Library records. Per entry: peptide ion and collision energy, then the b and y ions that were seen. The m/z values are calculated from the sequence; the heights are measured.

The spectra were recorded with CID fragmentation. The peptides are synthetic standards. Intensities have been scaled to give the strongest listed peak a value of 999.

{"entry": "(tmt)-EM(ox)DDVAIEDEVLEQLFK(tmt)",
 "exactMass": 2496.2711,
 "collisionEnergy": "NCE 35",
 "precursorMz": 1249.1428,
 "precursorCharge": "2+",
 "peaks": {"376.276": [143, "y1"],"523.344": [428, "y2"],"621.275": [285, "b3"],"636.428": [285, "y3"],"736.302": [714, "b4"],"764.487": [428, "y4"],"835.370": [428, "b5"],"893.529": [428, "y5"],"906.408": [428, "b6"],"1006.613": [571, "y6"],"1019.492": [571, "b7"],"1105.682": [285, "y7"],"1148.534": [428, "b8"],"1234.724": [999, "y8"],"1263.561": [285, "b9"],"1349.751": [571, "y9"],"1478.794": [571, "y10"],"1491.672": [143, "b11"],"1591.878": [285, "y11"],"1604.756": [143, "b12"],"1662.915": [428, "y12"],"1733.799": [143, "b13"],"1761.984": [714, "y13"],"1861.857": [143, "b14"],"1877.010": [428, "y14"],"1974.942": [143, "b15"]}}

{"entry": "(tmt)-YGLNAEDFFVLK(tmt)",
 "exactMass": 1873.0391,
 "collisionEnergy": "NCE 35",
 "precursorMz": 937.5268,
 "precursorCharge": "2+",
 "peaks": {"376.276": [330, "y1"],"393.234": [140, "b1"],"450.255": [160, "b2"],"489.360": [390, "y2"],"563.339": [170, "b3"],"588.428": [190, "y3"],"677.382": [320, "b4"],"735.497": [170, "y4"],"748.419": [160, "b5"],"877.462": [250, "b6"],"882.565": [869, "y5"],"992.489": [999, "b7"],"997.592": [240, "y6"],"1126.635": [160, "y7"],"1139.557": [210, "b8"],"1197.672": [160, "y8"],"1286.625": [250, "b9"],"1311.715": [190, "y9"],"1385.694": [300, "b10"],"1424.799": [50, "y10"],"1481.820": [160, "y11"],"1498.778": [190, "b11"]}}

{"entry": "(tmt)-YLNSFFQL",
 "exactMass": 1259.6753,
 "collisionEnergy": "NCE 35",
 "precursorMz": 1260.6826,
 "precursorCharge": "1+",
 "peaks": {"393.234": [80, "b1"],"506.318": [140, "b2"],"620.361": [230, "b3"],"707.393": [280, "b4"],"854.461": [589, "b5"],"868.456": [20, "y7"],"1001.529": [709, "b6"],"1129.588": [999, "b7"]}}

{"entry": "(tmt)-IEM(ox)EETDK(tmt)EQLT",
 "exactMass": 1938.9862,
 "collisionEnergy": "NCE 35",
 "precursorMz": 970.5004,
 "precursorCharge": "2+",
 "peaks": {"343.254": [85, "b1"],"472.297": [159, "b2"],"619.332": [21, "b3"],"725.879": [106, "b8++"],"734.856": [21, "y10++"],"748.375": [74, "b4"],"790.400": [340, "b9++"],"847.509": [850, "y5"],"854.429": [712, "b10++"],"877.417": [106, "b5"],"910.971": [999, "b11++"],"962.536": [53, "y6"],"978.465": [11, "b6"],"1063.583": [149, "y7"],"1093.492": [595, "b7"],"1192.626": [128, "y8"],"1321.668": [64, "y9"],"1450.750": [21, "b8"],"1468.704": [85, "y10"],"1579.793": [32, "b9"],"1597.746": [53, "y11"]}}

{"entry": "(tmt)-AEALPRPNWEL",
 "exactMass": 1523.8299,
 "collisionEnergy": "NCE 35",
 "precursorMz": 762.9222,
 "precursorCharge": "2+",
 "peaks": {"301.207": [150, "b1"],"430.250": [450, "b2"],"434.266": [110, "b6++"],"447.224": [20, "y3"],"482.793": [30, "b7++"],"501.287": [529, "b3"],"539.814": [140, "b8++"],"548.301": [20, "y9++"],"561.267": [10, "y4"],"614.371": [759, "b4"],"632.854": [170, "b9++"],"658.320": [150, "y5"],"697.375": [999, "b10++"],"711.424": [30, "b5"],"814.421": [30, "y6"],"867.525": [170, "b6"],"911.473": [659, "y7"],"964.578": [30, "b7"],"1024.557": [210, "y8"],"1078.621": [40, "b8"],"1095.595": [470, "y9"],"1224.637": [230, "y10"],"1264.700": [10, "b9"]}}

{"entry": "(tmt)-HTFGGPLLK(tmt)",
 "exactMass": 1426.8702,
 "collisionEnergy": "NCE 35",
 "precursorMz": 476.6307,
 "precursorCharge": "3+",
 "peaks": {"245.184": [10, "y2++"],"308.176": [20, "b3++"],"336.687": [30, "b4++"],"350.252": [400, "y4++"],"365.198": [160, "b5++"],"367.229": [20, "b1"],"376.276": [999, "y1"],"378.763": [60, "y5++"],"407.273": [60, "y6++"],"413.724": [559, "b6++"],"468.277": [30, "b2"],"470.266": [240, "b7++"],"489.360": [779, "y2"],"526.808": [460, "b8++"],"531.331": [10, "y8++"],"602.444": [120, "y3"],"615.345": [90, "b3"],"672.367": [70, "b4"],"699.497": [60, "y4"],"729.388": [370, "b5"],"813.540": [40, "y6"],"939.525": [30, "b7"]}}